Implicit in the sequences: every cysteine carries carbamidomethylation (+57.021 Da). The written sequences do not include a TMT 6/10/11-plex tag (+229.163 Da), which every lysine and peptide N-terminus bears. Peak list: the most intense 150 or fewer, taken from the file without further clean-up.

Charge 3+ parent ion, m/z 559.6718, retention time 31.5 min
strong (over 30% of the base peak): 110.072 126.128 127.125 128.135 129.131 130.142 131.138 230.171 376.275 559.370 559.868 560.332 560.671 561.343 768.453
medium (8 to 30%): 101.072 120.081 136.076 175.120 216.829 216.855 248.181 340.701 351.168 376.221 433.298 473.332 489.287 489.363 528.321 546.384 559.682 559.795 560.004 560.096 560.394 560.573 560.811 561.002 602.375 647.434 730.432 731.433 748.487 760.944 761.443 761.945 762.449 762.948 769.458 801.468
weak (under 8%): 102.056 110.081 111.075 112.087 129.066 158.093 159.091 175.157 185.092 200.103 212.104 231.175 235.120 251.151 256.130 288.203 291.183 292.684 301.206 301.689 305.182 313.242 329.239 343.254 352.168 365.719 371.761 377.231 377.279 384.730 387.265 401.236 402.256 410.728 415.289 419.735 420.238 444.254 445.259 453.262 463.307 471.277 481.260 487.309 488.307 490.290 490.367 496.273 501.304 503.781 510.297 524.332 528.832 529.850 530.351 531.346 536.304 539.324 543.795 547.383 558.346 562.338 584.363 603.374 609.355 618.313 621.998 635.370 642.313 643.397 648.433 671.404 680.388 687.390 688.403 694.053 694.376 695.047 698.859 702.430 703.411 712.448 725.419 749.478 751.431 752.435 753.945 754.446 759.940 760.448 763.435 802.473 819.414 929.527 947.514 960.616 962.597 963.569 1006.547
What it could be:
  ATSLQAQTTGLK (secure)
Modified residues: only the fixed ones | Chemical formula: C67[13C]8H131N17[15N]2O23 | Monoisotopic mass: 1675.9874 Da | Bonds covered: 11 of 11 | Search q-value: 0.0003 | Protein match: Protein-lysine N-methyltransferase SMYD4 (Smyd4, D4AEC7) | Location: 457-468 | Observed mass: 1675.994 Da | Order taken from the database: none
Identified fragments:
* 101.07 = imm(Q)
* 126.13 = reporter ion
* 127.13 = reporter ion
* 128.14 = reporter ion
* 129.13 = reporter ion
* 130.14 = reporter ion
* 131.14 = reporter ion
* 230.17 = whole tag
* 231.18 = whole tag isotope
* 301.21 = b1
* 376.28 = y1
* 377.28 = y1 isotope
* 402.26 = b2
* 471.28 = b3-H2O
* 489.29 = b3
* 489.36 = y2
* 490.29 = b3 isotope
* 490.37 = y2 isotope
* 546.38 = y3
* 547.38 = y3 isotope
* 584.36 = b4-H2O
* 602.38 = b4
* 603.37 = b4 isotope
* 647.43 = y4
* 648.43 = y4 isotope
* 680.39 = y11-NH3(2+)
* 730.43 = b5
* 731.43 = b5 isotope
* 748.49 = y5
* 801.47 = b6
* 802.47 = b6 isotope
* 929.53 = b7

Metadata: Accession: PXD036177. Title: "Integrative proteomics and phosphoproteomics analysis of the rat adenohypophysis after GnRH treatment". Sample species: Rattus norvegicus. Recorded for this sample: material: adenohypophysis; multiplexed conditions: negative control and GnRH (gonadorelin) treated. The peptides come from proteins digested with trypsin. Acquisition details: instrument Q Exactive HF, fragmentation HCD.